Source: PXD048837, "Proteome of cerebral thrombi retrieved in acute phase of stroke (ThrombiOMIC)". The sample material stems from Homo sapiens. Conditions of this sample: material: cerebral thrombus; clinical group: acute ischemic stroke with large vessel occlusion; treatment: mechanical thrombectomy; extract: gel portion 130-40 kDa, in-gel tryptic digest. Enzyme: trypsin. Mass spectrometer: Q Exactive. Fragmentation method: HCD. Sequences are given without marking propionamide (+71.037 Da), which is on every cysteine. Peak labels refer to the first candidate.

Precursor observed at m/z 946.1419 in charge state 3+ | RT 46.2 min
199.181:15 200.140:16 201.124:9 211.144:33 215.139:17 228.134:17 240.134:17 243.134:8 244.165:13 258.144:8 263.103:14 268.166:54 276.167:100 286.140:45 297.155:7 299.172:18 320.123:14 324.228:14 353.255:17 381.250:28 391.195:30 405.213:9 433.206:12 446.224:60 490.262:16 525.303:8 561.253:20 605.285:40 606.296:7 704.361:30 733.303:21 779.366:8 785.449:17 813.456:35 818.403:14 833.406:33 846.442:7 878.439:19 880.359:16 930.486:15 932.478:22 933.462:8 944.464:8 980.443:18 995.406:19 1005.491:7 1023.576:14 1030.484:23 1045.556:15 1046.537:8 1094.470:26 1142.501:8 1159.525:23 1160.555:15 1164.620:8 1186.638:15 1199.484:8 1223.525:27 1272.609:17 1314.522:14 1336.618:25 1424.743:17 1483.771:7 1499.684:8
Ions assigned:
y2: 276.167
y3: 391.195
y4: 490.262
y5: 605.285
y6: 704.361
y7: 833.406
y8: 980.443
y9: 1094.470
y10: 1223.525
y11: 1336.618
y12: 1499.684
b3: 286.140
b4: 433.206
b8: 813.456
b10: 1023.576
y9-CH4SO: 1030.484
y10-CH4SO: 1159.525
y11-CH4SO: 1272.609
b14-NH3: 1483.771
a3: 258.144
a4: 405.213
internal-PGL: 268.166
internal-LIP: 324.228
internal-PGLI: 381.250
internal-PILNS: 525.303
Assignment: EGVFPGLIPILNSYLENM(+15.99)EVDVDTR
Confidence: very strong, 99%
Mods: oxidation on M18
Error: +1.3 ppm
Explained intensity: 52%
Protein match: Glutamate--cysteine ligase catalytic subunit (GCLC, P48506)
Species: Homo sapiens
Neutral mass: 2835.404 Da
Order taken from the database: E1-V3, P5-I8, P9-I10, L11-S13, T24-R25